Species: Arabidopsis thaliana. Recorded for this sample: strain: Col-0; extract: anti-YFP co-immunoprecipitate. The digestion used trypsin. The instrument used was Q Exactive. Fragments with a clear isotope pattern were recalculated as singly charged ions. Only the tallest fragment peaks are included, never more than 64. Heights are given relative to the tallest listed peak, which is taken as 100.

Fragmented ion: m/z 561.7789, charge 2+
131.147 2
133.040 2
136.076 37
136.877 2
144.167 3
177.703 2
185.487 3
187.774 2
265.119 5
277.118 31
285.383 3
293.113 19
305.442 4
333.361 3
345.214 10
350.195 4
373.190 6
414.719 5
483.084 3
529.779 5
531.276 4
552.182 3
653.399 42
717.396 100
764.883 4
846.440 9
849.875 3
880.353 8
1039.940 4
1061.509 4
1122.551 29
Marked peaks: 345.21 [y3+] | 717.40 [y6+] | 846.44 [y7+] | 277.12 [b2+] | 653.40 [y6-CH4SO+] | 350.20 [y6-H2O++] | 414.72 [y7-H2O++] | 529.78 [prec-CH4SO++] | 1122.55 [prec+] | 265.12 [int(YE-CO)] | 293.11 [int(YE)] | 373.19 [int(PM[Oxidation]K)] | 136.08 [Y immonium]
Best match: [Acetyl]-AYEPM[Oxidation]KPTK
How sure: 90%
Molecular formula: C50H79N11O16S; Theoretical neutral mass: 1121.5427 Da; Cleavages seen: 3 of 8; Protein: Small ribosomal subunit protein uS10y (RPS20B, Q9STY6); Taxon: Arabidopsis thaliana; Precursor neutral mass: 1121.543 Da